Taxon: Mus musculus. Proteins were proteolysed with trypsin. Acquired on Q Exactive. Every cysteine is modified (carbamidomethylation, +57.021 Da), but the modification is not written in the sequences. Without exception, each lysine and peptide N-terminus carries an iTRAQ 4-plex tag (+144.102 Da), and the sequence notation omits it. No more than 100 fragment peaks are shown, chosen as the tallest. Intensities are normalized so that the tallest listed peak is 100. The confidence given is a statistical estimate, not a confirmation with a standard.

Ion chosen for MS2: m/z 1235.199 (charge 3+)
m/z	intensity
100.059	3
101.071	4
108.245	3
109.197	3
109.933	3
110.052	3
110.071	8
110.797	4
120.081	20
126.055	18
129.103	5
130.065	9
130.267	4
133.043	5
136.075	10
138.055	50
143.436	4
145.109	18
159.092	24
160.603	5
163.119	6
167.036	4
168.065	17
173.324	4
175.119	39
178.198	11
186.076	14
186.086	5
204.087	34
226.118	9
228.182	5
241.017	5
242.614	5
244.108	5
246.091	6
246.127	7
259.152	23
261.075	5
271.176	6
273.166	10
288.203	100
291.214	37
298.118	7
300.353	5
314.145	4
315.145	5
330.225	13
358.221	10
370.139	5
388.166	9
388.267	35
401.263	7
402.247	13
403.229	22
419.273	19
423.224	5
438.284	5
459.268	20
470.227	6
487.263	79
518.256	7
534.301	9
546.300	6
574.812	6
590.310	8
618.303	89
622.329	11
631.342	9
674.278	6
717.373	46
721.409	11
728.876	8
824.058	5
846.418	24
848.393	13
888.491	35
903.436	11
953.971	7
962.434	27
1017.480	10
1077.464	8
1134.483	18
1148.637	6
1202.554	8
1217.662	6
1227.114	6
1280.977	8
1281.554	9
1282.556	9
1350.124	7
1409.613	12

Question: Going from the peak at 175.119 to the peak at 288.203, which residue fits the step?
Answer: The gap is 113.084, which matches leucine or isoleucine (L/I), residue mass 113.084.

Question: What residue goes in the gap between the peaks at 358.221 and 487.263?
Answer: The peaks are 129.042 apart, matching glutamate (E) with residue mass 129.043.

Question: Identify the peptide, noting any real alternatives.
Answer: NVEMVEGNQGQMCINMEWGAFGDNGCLDDIR
How sure: confident

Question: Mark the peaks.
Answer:
m/z 101.071: Q immonium
m/z 120.081: F immonium
m/z 133.043: C(cam) immonium
m/z 145.109: whole tag
m/z 159.092: W immonium
m/z 175.119: y1
m/z 186.086: QG internal
m/z 244.108: WG internal
m/z 246.091: NM internal
m/z 259.152: b1
m/z 271.176: y2-NH3
m/z 288.203: y2
m/z 314.145: QGQ internal
m/z 315.145: WGA internal
m/z 330.225: a2
m/z 358.221: b2
m/z 388.166: CIN internal
m/z 403.229: y3
m/z 459.268: a3
m/z 487.263: b3
m/z 518.256: y4
m/z 590.310: a4
m/z 618.303: b4
m/z 631.342: y5
m/z 717.373: b5
m/z 846.418: b6
m/z 848.393: y7
m/z 903.436: b7
m/z 962.434: y8
m/z 1017.480: b8
m/z 1077.464: y9
m/z 1134.483: y10
m/z 1202.554: b10
m/z 1281.554: y11
m/z 1282.556: y11 13C
m/z 1409.613: y13